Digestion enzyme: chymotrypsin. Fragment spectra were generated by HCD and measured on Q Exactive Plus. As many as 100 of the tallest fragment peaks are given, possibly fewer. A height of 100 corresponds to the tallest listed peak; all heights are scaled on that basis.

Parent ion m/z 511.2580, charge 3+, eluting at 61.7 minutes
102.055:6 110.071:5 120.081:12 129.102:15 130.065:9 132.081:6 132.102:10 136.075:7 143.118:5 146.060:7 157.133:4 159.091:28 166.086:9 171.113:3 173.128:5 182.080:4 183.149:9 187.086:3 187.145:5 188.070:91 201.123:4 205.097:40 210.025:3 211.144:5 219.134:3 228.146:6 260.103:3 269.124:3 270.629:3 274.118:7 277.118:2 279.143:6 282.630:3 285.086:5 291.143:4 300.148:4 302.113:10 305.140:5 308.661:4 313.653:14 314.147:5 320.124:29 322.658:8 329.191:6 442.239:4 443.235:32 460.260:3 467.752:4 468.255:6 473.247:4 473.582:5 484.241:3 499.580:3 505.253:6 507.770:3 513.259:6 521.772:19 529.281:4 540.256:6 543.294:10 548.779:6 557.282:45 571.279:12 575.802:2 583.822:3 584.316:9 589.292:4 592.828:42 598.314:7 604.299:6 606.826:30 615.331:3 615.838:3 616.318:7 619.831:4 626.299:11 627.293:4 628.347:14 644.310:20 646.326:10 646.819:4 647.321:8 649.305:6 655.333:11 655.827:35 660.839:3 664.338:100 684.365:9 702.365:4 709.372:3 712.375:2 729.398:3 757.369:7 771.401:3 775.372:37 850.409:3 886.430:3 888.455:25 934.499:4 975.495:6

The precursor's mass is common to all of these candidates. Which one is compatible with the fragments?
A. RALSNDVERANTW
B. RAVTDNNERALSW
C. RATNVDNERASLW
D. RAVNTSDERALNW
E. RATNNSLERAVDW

Choice E, RATNNSLERAVDW. Matching b and y ions: 4 for A, 4 for B, 5 for C, 3 for D and 17 for E.

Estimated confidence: 99%
Labelled peaks: 102.055: E immonium | 143.118: internal AV-CO | 159.091: W immonium | 171.113: internal AV | 173.128: internal SL-CO | 187.086: y(1)-H2O | 201.123: internal SL | 205.097: y(1) | 228.146: b(2) | 270.629: b(5)-NH3++ | 279.143: b(5)++ | 302.113: y(2)-H2O | 313.653: b(6)-H2O++ | 314.147: b(6)-NH3++ | 320.124: y(2) | 322.658: b(6)++ | 329.191: b(3) | 442.239: internal RAVD | 443.235: b(4) | 505.253: parent-H2O+++ | 513.259: b(9)-NH3++ | 521.772: b(9)++ | 529.281: a(5) | 540.256: b(5)-NH3 | 548.779: b(10)-NH3++ | 557.282: b(5) | 598.314: b(11)-NH3++ | 606.826: b(11)++ | 616.318: a(6) | 626.299: b(6)-H2O | 644.310: b(6) | 646.326: y(5) | 655.333: b(12)-H2O++ | 655.827: b(12)-NH3++ | 664.338: b(12)++ | 757.369: y(6)-H2O | 775.372: y(6) | 886.430: b(8) | 888.455: y(7) | 975.495: y(8)